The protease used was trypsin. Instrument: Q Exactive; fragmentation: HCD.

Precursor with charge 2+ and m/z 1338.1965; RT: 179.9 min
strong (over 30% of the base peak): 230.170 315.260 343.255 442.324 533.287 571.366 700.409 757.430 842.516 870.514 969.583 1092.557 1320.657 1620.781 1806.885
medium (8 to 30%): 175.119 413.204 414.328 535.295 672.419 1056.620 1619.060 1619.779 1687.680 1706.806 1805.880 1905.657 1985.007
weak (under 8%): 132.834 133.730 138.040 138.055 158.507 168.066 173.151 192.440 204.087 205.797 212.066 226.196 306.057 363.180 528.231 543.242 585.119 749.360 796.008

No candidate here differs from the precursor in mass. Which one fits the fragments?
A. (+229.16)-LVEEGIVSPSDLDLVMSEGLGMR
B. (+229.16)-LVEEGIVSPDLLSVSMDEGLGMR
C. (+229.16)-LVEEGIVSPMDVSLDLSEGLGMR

The peptide is (+229.16)-LVEEGIVSPSDLDLVMSEGLGMR (A). Match counts for b and y ions: 17 for A, 14 for B and 15 for C.

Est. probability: 0.99
Ions assigned: y1 (175.119), y3 (363.180), y5 (533.287), y7 (749.360), y10 (1092.557), y12 (1320.657), y15 (1619.779), y16 (1706.806), y17 (1805.880), b1 (343.255), b2 (442.324), b3 (571.366), b4 (700.409), b5 (757.430), b6 (870.514), b7 (969.583), b8 (1056.620), a1 (315.260), a2 (414.328), a6 (842.516), int. PSDL (413.204), int. PSDLD (528.231), whole tag (230.170), y17 isotope (1806.885)